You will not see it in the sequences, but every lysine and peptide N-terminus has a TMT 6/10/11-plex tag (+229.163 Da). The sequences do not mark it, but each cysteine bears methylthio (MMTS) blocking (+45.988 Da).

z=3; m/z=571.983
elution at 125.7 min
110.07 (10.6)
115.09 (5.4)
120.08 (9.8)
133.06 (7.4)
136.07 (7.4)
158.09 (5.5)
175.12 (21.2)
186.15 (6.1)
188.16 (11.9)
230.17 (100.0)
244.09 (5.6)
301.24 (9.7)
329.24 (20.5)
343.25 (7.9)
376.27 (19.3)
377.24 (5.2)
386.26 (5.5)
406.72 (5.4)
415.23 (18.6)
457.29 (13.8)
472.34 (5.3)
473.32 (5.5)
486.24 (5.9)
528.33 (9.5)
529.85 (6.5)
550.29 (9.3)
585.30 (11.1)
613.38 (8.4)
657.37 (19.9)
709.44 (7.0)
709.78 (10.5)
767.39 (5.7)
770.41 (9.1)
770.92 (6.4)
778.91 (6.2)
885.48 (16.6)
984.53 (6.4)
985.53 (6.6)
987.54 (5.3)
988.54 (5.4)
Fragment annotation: 175.12 -> y1, 415.23 -> y7²⁺, 329.24 -> b1, 457.29 -> b2, 528.33 -> b3, 657.37 -> b4, 885.48 -> b6, 158.09 -> y1-NH3, 486.24 -> y4-NH3, 585.30 -> y5-NH3, 406.72 -> y7-NH3²⁺, 301.24 -> a1, 230.17 -> whole tag
Proposed sequence: VQAELDQVVGRDR, secure, 99%
Mods: only the fixed ones
Share of listed intensity explained: 56%
Backbone bonds with an ion: 6 of 12
Order not fixed by the main ion series: L5-D6, Q7-D12

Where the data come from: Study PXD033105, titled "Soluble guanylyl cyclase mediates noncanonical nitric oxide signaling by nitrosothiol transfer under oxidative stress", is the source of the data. Species in the dataset: Mus musculus and Rattus norvegicus. Proteins were digested with trypsin. The instrument used was Q Exactive HF.